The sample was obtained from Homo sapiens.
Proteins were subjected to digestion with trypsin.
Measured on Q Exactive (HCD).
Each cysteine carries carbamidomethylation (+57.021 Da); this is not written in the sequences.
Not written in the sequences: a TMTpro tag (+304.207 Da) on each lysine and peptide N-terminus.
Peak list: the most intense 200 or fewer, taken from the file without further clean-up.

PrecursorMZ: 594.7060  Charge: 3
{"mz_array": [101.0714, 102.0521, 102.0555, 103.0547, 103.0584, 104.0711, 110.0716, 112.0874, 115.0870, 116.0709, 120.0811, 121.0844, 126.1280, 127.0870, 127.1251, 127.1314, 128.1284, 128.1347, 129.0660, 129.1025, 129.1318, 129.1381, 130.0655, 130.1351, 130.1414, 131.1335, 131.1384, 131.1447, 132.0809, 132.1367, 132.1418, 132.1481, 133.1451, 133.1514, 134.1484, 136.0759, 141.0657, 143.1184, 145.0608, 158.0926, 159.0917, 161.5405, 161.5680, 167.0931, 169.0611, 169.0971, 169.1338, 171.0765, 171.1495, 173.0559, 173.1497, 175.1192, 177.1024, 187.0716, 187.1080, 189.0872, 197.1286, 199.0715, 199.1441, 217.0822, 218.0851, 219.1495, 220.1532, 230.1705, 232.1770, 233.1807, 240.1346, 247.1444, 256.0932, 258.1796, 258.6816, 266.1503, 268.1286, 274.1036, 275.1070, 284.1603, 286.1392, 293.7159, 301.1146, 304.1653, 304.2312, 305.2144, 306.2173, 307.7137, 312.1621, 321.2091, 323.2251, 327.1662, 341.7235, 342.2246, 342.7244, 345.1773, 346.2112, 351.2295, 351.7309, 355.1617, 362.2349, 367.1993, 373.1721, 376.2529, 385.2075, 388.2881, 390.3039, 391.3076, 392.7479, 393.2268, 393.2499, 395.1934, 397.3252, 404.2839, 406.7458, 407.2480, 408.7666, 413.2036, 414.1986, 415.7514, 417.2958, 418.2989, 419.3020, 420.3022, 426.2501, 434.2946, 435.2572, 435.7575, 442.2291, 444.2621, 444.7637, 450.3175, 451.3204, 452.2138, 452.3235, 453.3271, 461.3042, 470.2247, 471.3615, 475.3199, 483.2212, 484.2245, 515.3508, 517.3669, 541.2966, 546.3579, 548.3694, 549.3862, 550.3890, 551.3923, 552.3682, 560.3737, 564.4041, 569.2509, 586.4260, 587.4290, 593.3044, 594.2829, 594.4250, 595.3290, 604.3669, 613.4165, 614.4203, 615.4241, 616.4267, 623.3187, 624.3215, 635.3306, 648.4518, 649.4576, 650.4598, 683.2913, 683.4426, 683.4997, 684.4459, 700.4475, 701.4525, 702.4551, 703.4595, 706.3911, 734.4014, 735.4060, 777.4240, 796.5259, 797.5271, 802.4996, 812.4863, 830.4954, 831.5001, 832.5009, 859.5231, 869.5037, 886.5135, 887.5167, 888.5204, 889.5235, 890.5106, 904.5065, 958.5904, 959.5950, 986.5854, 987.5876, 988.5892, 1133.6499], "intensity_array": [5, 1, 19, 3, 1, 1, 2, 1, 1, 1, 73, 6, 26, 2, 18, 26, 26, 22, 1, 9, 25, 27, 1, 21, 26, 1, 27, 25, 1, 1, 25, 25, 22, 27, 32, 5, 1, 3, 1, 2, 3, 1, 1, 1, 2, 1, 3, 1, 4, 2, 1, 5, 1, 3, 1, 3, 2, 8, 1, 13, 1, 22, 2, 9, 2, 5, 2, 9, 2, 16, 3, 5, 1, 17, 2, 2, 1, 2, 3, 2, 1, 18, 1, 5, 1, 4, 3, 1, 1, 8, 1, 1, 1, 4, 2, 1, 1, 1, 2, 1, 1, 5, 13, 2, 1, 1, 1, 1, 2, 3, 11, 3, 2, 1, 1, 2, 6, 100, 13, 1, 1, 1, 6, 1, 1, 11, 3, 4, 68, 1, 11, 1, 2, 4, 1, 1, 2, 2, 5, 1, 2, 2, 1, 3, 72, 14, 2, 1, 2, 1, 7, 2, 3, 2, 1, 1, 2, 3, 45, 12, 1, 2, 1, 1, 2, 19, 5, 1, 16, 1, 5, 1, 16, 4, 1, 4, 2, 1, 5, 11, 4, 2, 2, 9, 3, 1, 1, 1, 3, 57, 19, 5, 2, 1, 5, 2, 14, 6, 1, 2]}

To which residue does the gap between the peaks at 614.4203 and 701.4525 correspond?
With a residue mass of 87.0320, serine (S) matches the gap of 87.0322.

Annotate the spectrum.
  451.3204 y_1
  550.3890 y_2
  649.4576 y_3
  796.5259 y_4
  418.2989 b_1
  515.3508 b_2
  614.4203 b_3
  701.4525 b_4
  830.4954 b_5
  887.5167 b_6
  986.5854 b_7
  1133.6499 b_8
  434.2946 y_1-NH3
  683.4426 b_4-H2O
  812.4863 b_5-H2O
  869.5037 b_6-H2O
  390.3039 a_1
  586.4260 a_3
  802.4996 a_5
  859.5231 a_6
  958.5904 a_7
  169.0611 internal-EG-H2O
  169.0971 internal-VS-H2O
  169.1338 internal-PV-CO
  171.1495 internal-VV-CO
  187.0716 internal-EG
  187.1080 internal-VS
  189.0872 internal-SE-CO
  197.1286 internal-PV
  199.0715 internal-SE-H2O
  199.1441 internal-VV
  217.0822 internal-SE
  219.1495 internal-VF-CO
  247.1444 internal-VF
  256.0932 internal-SEG-H2O
  266.1503 internal-PVS-H2O
  268.1286 internal-EGV-H2O
  274.1036 internal-SEG
  284.1603 internal-PVS
  286.1392 internal-EGV
  304.1653 internal-GVF
  346.2112 internal-VFV
  373.1721 internal-VSEG
  413.2036 internal-PVSE
  470.2247 internal-PVSEG
  102.0555 Imm-E
  120.0811 Imm-F
  305.2144 tag ion
  126.1280 reporter
  127.1251 reporter
  127.1314 reporter
  128.1284 reporter
  128.1347 reporter
  129.1318 reporter
  129.1381 reporter
  130.1351 reporter
  130.1414 reporter
  131.1335 reporter
  131.1384 reporter
  131.1447 reporter
  132.1367 reporter
  132.1418 reporter
  132.1481 reporter
  133.1451 reporter
  133.1514 reporter
  134.1484 reporter
  103.0584 Imm-E isotope
  121.0844 Imm-F isotope
  218.0851 internal-SE isotope
  220.1532 internal-VF-CO isotope
  275.1070 internal-SEG isotope
  306.2173 tag ion isotope
  391.3076 a_1 isotope
  419.3020 b_1 isotope
  420.3022 b_1 2nd isotope
  452.3235 y_1 isotope
  453.3271 y_1 2nd isotope
  551.3923 y_2 isotope
  587.4290 a_3 isotope
  615.4241 b_3 isotope
  616.4267 b_3 2nd isotope
  650.4598 y_3 isotope
  684.4459 b_4-H2O isotope
  702.4551 b_4 isotope
  703.4595 b_4 2nd isotope
  797.5271 y_4 isotope
  831.5001 b_5 isotope
  832.5009 b_5 2nd isotope
  888.5204 b_6 isotope
  889.5235 b_6 2nd isotope
  959.5950 a_7 isotope
  987.5876 b_7 isotope
  988.5892 b_7 2nd isotope

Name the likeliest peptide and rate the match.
{"LPVSEGVFVVK": "99%"}

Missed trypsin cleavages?
No missed sites.

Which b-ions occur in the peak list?
b1, b2, b3, b4, b5, b6, b7 and b8.

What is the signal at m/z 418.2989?
What appears at m/z 418.2989 is b_1, namely the first residue (L), charge 1+.

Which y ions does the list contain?
y1, y2, y3 and y4.